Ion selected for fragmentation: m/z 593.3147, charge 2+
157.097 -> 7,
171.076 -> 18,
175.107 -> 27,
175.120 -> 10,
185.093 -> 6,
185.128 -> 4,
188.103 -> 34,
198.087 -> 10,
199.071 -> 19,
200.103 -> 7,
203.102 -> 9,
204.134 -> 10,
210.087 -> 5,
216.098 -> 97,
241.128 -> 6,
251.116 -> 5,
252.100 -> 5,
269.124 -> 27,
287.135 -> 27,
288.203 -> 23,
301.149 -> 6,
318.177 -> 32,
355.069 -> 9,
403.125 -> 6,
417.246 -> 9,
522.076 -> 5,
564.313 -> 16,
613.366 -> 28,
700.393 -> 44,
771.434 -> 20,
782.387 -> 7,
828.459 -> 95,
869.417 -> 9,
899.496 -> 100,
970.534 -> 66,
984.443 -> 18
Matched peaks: 175.120 [y1] | 288.203 [y2] | 417.246 [y3] | 613.366 [y5] | 700.393 [y6] | 771.434 [y7] | 828.459 [y8] | 899.496 [y9] | 970.534 [y10] | 216.098 [b2] | 287.135 [b3] | 198.087 [b2-H2O] | 199.071 [b2-NH3] | 269.124 [b3-H2O] | 188.103 [a2] | 157.097 [internal SP-CO] | 185.093 [internal SP] | 200.103 [internal AAG] | 301.149 [internal TAAG]
Proposed sequence: NTAAGASPVELR (0.99)
Mods: none
Chemical formula: C49H84N16O18
Theoretical neutral mass: 1184.6149 Da
Intensity explained: 77%
Cleavages seen: 9 of 11
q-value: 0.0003
Precursor neutral mass: 1184.615 Da

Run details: Conditions of this sample: organism: Synechococcus sp; material: cells; medium: Aquil synthetic seawater. Proteins were subjected to digestion with trypsin. Instrument of acquisition: Q Exactive.